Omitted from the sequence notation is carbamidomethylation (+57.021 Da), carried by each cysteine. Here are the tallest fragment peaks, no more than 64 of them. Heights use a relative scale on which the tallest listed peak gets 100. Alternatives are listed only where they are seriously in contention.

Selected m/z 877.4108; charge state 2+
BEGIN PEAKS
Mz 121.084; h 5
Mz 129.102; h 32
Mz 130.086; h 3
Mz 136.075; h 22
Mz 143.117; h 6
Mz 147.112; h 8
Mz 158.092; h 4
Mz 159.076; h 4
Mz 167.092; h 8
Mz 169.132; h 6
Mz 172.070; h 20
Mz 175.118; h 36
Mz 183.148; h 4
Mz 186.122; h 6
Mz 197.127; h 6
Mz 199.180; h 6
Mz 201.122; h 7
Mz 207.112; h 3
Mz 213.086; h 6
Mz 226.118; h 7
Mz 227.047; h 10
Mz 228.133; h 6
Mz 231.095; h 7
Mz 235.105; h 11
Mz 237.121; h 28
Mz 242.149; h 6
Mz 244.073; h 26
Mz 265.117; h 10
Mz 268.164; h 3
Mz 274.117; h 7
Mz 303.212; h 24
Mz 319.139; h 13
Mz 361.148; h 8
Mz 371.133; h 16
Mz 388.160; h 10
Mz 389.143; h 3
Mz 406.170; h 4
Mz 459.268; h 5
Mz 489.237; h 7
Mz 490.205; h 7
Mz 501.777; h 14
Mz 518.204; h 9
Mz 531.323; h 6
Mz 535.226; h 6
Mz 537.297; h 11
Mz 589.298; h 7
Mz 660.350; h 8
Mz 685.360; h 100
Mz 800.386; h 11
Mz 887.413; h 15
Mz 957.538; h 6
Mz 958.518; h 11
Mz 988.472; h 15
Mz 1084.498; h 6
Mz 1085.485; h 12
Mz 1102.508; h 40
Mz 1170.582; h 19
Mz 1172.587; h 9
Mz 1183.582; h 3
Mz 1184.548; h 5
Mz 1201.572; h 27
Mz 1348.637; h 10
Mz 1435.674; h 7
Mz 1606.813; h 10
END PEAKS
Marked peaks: y1 +R = 175.118, y4 +NAE = 489.237, y6 +PV = 685.360, y7 +D = 800.386, y8 +S = 887.413, y9 +T = 988.472, y10 +N = 1102.508, y11 +V = 1201.572, y12 +F = 1348.637, y13 +S = 1435.674, b2 +GN = 172.070, b3 +F = 319.139, b4 +S = 406.170, y1-NH3 = 158.092, y10-H2O = 1084.498, y10-NH3 = 1085.485, y11-NH3 = 1184.548, b4-H2O = 388.160, b4-NH3 = 389.143, b5-H2O = 535.226, PV-CO internal = 169.132, PV internal = 197.127, FS-CO internal = 207.112, DP internal = 213.086, FS internal = 235.105
Peptide candidates: {"GNFSFVNTSDPVNAER": 0.99}
Modified residues: none
Chemical formula: C75H112N22O27
Mass error: +0.2 ppm
Bonds covered: 11 of 15
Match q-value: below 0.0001
Taxon: Phaeodactylum tricornutum

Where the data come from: The biological material was derived from Phaeodactylum tricornutum. Conditions of this sample: material: cells. The protease used was trypsin. The instrument in this experiment was Q Exactive Plus.